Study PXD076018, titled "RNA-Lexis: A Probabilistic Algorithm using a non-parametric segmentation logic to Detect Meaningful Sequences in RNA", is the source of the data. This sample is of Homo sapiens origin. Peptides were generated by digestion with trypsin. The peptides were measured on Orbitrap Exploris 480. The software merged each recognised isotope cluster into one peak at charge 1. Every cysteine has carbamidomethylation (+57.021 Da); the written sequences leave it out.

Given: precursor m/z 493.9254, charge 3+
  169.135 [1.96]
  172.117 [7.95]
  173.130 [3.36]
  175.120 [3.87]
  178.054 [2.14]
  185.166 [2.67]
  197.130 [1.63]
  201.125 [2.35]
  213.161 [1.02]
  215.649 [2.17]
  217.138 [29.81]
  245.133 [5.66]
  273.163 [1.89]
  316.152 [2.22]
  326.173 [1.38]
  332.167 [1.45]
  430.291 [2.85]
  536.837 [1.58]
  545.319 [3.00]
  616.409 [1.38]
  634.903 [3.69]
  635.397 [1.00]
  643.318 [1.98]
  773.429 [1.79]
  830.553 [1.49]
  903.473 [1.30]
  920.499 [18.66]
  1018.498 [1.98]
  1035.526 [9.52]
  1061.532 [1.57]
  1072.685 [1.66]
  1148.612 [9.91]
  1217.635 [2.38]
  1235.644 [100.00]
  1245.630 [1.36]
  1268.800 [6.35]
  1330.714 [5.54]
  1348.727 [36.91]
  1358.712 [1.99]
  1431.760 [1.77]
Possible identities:
1. MLSLDFLDDVRR (secure)
Formula: C64H106N18O20S | Precursor error: -0.5 ppm | Explained intensity: 85% | Bond coverage: 9 of 11 | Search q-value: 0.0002 | From protein: Signal peptidase complex catalytic subunit SEC11A (SEC11A, P67812) | Residues: 1-12 | Taxon: Homo sapiens | Observed mass: 1478.754 Da | Residues the ladder does not order: L7-D8, V10-R11
Interpreted peaks:
  169.135 [1.96] (none)
  172.117 [7.95] (none)
  173.130 [3.36] (int. LS-28)
  175.120 [3.87] (y1)
  178.054 [2.14] (none)
  185.166 [2.67] (none)
  197.130 [1.63] (none)
  201.125 [2.35] (int. LS)
  213.161 [1.02] (none)
  215.649 [2.17] (y3^2+)
  217.138 [29.81] (a2)
  245.133 [5.66] (b2)
  273.163 [1.89] (y4^2+)
  316.152 [2.22] (int. SLD)
  326.173 [1.38] (none)
  332.167 [1.45] (b3)
  430.291 [2.85] (y3)
  536.837 [1.58] (none)
  545.319 [3.00] (y4)
  616.409 [1.38] (none)
  634.903 [3.69] (none)
  635.397 [1.00] (none)
  643.318 [1.98] (y5-17)
  773.429 [1.79] (y6)
  830.553 [1.49] (none)
  903.473 [1.30] (y7-17)
  920.499 [18.66] (y7)
  1018.498 [1.98] (y8-17)
  1035.526 [9.52] (y8)
  1061.532 [1.57] (none)
  1072.685 [1.66] (none)
  1148.612 [9.91] (y9)
  1217.635 [2.38] (y10-18)
  1235.644 [100.00] (y10)
  1245.630 [1.36] (none)
  1268.800 [6.35] (none)
  1330.714 [5.54] (y11-18)
  1348.727 [36.91] (y11)
  1358.712 [1.99] (none)
  1431.760 [1.77] (none)